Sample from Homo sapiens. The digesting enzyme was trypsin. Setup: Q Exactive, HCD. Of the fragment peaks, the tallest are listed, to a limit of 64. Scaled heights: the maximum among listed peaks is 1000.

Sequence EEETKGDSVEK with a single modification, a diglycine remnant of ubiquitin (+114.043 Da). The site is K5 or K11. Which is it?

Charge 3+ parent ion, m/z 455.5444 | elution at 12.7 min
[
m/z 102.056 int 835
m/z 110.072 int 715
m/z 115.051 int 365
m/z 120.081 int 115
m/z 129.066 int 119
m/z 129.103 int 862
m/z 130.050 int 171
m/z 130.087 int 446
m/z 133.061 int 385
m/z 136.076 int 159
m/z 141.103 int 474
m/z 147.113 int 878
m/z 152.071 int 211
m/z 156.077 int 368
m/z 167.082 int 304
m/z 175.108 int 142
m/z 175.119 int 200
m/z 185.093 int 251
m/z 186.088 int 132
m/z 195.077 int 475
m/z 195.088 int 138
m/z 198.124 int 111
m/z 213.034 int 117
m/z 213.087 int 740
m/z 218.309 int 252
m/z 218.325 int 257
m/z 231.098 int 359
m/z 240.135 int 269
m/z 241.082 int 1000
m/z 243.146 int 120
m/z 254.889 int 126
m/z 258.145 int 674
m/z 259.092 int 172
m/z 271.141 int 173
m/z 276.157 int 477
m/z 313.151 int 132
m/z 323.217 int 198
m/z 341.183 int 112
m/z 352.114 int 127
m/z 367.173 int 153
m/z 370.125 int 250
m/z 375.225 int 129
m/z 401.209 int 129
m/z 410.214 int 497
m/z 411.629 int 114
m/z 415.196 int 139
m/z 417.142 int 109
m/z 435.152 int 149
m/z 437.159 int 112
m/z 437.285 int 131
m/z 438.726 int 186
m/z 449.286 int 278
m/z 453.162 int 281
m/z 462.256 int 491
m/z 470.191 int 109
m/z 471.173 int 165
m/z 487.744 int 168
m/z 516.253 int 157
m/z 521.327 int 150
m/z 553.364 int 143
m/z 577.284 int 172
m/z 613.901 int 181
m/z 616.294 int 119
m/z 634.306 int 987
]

Agreement with y1 at 147.113, y4 at 462.256 and y6 at 634.306 is found for K5 but not for K11. K5 is the site: EEETK[GG]GDSVEK.

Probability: 99%
Labelled peaks: a1 at 102.056, y1-H2O at 129.103, y1-NH3 at 130.087, y1 at 147.113, a2 at 231.098, b2-H2O at 241.082, y2-H2O at 258.145, b2 at 259.092, y2 at 276.157, b3-H2O at 370.125, y3 at 375.225, int K[GG]GD at 415.196, y7++ at 438.726, y4 at 462.256, b4-H2O at 471.173, y5 at 577.284, y6-H2O at 616.294, y6 at 634.306